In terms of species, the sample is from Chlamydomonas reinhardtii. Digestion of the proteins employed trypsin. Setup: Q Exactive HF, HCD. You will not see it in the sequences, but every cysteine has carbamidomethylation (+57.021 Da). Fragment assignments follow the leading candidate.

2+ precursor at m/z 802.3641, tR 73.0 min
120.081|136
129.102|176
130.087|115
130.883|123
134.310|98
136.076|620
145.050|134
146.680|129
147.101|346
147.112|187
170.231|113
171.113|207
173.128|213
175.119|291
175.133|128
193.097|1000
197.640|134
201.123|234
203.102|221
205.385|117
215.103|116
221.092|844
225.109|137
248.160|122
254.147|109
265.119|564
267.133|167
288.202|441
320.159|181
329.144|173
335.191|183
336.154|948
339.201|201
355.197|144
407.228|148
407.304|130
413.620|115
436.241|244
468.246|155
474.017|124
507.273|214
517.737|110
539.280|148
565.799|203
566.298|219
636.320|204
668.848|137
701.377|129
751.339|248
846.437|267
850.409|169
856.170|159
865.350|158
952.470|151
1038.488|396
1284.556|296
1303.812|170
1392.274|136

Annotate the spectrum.
129.102 (y1-18), 130.087 (y1-17), 136.076 (imm(Y)), 147.112 (y1), 193.097 (a2), 221.092 (b2), 248.160 (y2), 320.159 (b3), 335.191 (y3), 436.241 (y4), 507.273 (y5), 636.320 (y6), 751.339 (y7), 850.409 (y8), 1038.488 (y10), 1284.556 (y12)

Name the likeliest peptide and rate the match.
GYVDMSTVDEATSTK
P(correct): 0.99

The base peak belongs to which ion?
m/z 193.097 = a2; the first 2 residues (GY), charge 1+, minus CO.

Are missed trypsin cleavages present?
There are none.

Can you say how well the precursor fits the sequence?
The mass error is +3.3 ppm, as the calculated m/z is 802.3614.